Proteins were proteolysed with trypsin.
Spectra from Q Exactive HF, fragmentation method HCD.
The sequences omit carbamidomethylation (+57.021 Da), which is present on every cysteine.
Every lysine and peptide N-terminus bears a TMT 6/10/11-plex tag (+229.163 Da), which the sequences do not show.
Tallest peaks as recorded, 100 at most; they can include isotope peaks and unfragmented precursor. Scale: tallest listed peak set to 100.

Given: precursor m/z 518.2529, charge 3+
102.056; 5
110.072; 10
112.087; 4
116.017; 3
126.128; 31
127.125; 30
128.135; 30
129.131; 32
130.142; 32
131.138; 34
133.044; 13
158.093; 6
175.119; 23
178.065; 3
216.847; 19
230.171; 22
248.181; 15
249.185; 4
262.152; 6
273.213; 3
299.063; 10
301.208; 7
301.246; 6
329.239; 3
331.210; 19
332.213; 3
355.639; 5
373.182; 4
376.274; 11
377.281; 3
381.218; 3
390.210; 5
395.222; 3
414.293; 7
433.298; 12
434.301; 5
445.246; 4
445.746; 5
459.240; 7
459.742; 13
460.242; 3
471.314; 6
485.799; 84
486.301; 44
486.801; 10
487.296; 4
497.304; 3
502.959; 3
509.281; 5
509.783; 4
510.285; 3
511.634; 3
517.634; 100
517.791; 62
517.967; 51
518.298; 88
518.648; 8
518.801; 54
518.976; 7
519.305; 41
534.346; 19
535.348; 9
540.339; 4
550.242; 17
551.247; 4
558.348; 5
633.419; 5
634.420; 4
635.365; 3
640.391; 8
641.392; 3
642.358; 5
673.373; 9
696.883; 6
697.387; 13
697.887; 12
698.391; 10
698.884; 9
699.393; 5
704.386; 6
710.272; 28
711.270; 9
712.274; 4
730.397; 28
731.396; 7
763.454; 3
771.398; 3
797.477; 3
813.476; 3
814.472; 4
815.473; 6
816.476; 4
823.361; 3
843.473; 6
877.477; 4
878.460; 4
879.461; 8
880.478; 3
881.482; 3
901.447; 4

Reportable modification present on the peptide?
Modifications to report: none.

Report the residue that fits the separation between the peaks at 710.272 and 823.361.
The gap amounts to 113.089; the matching residue is leucine or isoleucine (L/I) at residue mass 113.084.

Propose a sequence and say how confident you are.
AIGSDGLCCQSR
Assignment confidence: 99%
Alternatives: none found

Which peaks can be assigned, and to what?
112.087 is imm. R-17, 126.128 is reporter, 127.125 is reporter, 128.135 is reporter, 129.131 is reporter, 130.142 is reporter, 131.138 is reporter, 133.044 is imm. C(cam), 158.093 is y(1)-17, 175.119 is y(1), 230.171 is cleaved tag, 262.152 is y(2), 273.213 is a(1), 301.208 is b(1), 355.639 is y(5)^2, 373.182 is y(3)-17, 390.210 is y(3), 414.293 is b(2), 471.314 is b(3), 540.339 is b(4)-18, 550.242 is y(4), 551.247 is y(4) isotope, 558.348 is b(4), 673.373 is b(5), 710.272 is y(5), 711.270 is y(5) isotope, 712.274 is y(5) 2nd isotope, 730.397 is b(6), 731.396 is b(6) isotope, 823.361 is y(6), 843.473 is b(7)

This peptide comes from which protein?
ATP-dependent RNA helicase DDX1 (Ddx1, Q641Y8), residues 103 to 114.

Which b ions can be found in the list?
b1, b2, b3, b4, b5, b6 and b7.

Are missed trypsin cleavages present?
None present.